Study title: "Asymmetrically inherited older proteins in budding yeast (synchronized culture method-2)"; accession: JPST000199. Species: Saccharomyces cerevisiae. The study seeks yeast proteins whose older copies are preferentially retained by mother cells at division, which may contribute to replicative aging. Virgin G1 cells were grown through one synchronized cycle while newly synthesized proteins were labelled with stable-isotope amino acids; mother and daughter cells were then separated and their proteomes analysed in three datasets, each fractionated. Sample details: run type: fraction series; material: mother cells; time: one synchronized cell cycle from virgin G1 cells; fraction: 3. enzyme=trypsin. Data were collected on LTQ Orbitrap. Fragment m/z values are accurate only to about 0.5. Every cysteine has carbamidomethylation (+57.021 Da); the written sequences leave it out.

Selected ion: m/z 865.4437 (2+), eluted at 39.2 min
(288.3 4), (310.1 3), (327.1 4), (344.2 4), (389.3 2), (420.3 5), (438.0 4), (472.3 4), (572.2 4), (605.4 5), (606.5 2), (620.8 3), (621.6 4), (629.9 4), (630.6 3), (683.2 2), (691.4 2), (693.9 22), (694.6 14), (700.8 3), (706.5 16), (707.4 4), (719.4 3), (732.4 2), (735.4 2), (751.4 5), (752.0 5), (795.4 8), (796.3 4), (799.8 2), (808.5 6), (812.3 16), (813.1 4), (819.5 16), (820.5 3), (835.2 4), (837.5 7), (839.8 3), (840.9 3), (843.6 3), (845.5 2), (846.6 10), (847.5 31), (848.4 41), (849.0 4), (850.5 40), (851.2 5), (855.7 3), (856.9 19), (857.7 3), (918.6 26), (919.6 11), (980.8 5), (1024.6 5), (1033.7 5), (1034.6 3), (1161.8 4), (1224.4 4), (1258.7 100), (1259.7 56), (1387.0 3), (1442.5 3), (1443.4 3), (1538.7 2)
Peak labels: y(11) 1258.7 | y(11)+i 1259.7 | y(8) 918.6 | y(12)^2 693.9 | y(6) 706.5 | y(7) 819.5 | b(7) 812.3 | y(8)+i 919.6 | b(7)-17 795.4 | y(14)^2 808.5 | b(9) 1024.6 | y(9) 1033.7 | y(5) 605.4 | b(3) 344.2 | y(6)+i 707.4 | y(10) 1161.8 | b(7)-17+i 796.3 | b(4) 472.3 | y(2) 288.3 | b(7)+i 813.1 | y(11)^2 629.9 | b(3)-17 327.1 | y(9)+i 1034.6 | y(7)+i 820.5 | y(5)+i 606.5 | b(14)-17 1538.7
First choice: NNDKPQDVITTSEIR (prob. 0.99)
Monoisotopic mass: 1728.8642 Da
Mass error: +5.0 ppm
Matched intensity: 56%
Bond coverage: 10 of 14
Order taken from the database: N2-D3, T11-E13, I14-R15